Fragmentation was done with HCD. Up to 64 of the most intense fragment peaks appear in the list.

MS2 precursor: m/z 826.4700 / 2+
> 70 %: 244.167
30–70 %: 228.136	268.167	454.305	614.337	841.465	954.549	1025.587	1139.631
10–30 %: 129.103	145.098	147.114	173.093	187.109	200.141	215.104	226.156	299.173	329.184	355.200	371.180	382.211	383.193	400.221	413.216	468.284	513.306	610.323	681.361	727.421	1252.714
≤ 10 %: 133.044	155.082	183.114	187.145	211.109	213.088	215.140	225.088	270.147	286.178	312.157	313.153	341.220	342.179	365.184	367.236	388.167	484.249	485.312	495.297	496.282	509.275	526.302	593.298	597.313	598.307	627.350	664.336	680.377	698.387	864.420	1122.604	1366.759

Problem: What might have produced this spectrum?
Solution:
1) ATLNLNAINLC[Carbamidomethyl]PLPK, 99%

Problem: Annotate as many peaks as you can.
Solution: 129.10 y1-H2O, 133.04 imm(C(cam)), 145.10 a2, 147.11 y1, 155.08 b2-H2O, 173.09 b2, 187.15 int. TL-CO, 200.14 int. LN-CO, 215.14 int. TL, 226.16 y2-H2O, 228.14 int. LN, 244.17 y2, 268.17 b3-H2O, 286.18 b3, 299.17 int. LNA, 329.18 int. TLN, 341.22 int. LNL, 342.18 int. NLN, 371.18 int. LC[Carbamidomethyl]P, 382.21 b4-H2O, 383.19 b4-NH3, 388.17 int. NLC[Carbamidomethyl], 400.22 b4, 413.22 int. NLNA, 454.31 y4, 485.31 a5, 495.30 b5-H2O, 496.28 b5-NH3, 513.31 b5, 597.31 y5-NH3, 610.32 b6-NH3, 614.34 y5, 627.35 b6, 680.38 b7-H2O, 681.36 b7-NH3, 698.39 b7, 727.42 y6, 841.47 y7, 954.55 y8, 1025.59 y9, 1122.60 y10-NH3, 1139.63 y10, 1252.71 y11, 1366.76 y12